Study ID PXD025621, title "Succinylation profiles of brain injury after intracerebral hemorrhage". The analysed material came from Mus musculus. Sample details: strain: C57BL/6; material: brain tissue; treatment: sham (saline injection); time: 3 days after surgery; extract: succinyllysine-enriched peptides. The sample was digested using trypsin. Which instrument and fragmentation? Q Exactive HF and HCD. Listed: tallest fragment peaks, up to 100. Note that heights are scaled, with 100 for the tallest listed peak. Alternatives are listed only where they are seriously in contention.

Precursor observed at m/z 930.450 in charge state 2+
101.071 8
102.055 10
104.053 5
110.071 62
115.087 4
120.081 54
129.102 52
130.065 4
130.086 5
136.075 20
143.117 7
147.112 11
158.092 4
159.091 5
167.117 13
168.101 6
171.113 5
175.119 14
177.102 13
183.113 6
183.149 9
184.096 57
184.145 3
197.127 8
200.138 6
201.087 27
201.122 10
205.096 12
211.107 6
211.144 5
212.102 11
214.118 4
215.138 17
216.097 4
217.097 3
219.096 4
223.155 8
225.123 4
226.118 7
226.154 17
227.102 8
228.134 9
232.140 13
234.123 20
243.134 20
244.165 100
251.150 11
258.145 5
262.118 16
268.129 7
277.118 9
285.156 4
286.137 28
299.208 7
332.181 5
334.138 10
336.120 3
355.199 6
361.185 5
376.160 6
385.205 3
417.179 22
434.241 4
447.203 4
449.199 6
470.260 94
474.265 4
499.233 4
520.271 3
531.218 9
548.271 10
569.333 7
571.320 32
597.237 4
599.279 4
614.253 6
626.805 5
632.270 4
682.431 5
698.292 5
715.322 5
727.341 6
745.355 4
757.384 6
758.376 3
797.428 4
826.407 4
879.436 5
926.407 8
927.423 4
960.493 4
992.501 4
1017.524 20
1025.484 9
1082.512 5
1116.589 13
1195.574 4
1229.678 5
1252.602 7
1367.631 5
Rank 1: NFNAGGHK[Succinyl]VGLGFELEA [high]
Theoretical neutral mass: 1858.8850 Da
Share of listed intensity explained: 23%
Bond coverage: 11 of 16
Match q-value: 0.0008
From protein: Non-selective voltage-gated ion channel VDAC3 (Vdac3, Q60931)
Location: 267-283
Species: Mus musculus
Annotated peaks: imm(H) 110.071 | imm(F) 120.081 | y2-H2O 201.087 | a2 234.123 | b2 262.118 | imm(E) 102.055 | int(GFE) 334.138 | b9 1025.484 | int(GLG) 228.134 | b8 926.407 | b12 1252.602 | b3 376.160 | b10 1082.512 | y3 332.181 | b12++ 626.805 | b7 698.292 | y2 219.096 | b11 1195.574 | b4 447.203 | int(K[Succinyl]VG) 385.205